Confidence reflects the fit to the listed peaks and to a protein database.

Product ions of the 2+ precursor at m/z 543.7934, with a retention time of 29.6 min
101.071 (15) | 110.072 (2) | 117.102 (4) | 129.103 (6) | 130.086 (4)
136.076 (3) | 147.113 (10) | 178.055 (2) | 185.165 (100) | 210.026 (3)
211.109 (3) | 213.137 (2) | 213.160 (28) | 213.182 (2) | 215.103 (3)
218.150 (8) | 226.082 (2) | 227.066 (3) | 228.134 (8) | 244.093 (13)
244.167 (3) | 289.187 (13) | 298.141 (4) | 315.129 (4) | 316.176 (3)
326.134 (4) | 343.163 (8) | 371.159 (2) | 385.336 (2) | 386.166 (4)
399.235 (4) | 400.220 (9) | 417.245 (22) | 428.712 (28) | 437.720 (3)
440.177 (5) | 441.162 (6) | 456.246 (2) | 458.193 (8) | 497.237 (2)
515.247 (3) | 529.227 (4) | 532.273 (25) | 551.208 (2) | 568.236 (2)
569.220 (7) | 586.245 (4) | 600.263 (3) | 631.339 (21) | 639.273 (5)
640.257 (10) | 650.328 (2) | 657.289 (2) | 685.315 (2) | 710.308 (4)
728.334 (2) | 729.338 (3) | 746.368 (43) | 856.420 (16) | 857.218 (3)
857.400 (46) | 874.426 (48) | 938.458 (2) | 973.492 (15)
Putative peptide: IVQDVDQAAK
Assignment confidence: high, 99%
PTMs: none
Formula: C46H79N13O17
Monoisotopic mass: 1085.5717 Da
Precursor mass error: +0.5 ppm
Intensity explained: 82%
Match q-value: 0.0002
Annotation: a2 at 185.165 | y8 at 874.426 | y8-17 at 857.400 | y7 at 746.368 | b2 at 213.160 | y8-18^2 at 428.712 | y5 at 532.273 | y4 at 417.245 | y6 at 631.339 | y8-18 at 856.420 | immonium Q at 101.071 | y9 at 973.492 | internal QD at 244.093 | y3 at 289.187 | y1 at 147.113 | y4-17 at 400.220 | internal VQD at 343.163 | internal VQ at 228.134 | y2 at 218.150 | y1-18 at 129.103 | y1-17 at 130.086 | internal DQA at 315.129 | y4-18 at 399.235 | internal DQAA at 386.166 | y5-17 at 515.247 | internal DV at 215.103 | y6^2 at 316.176 | y7-17 at 729.338 | y8^2 at 437.720 | b4 at 456.246

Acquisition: Enzymatic digestion was performed using trypsin. Acquisition: HCD on Q Exactive.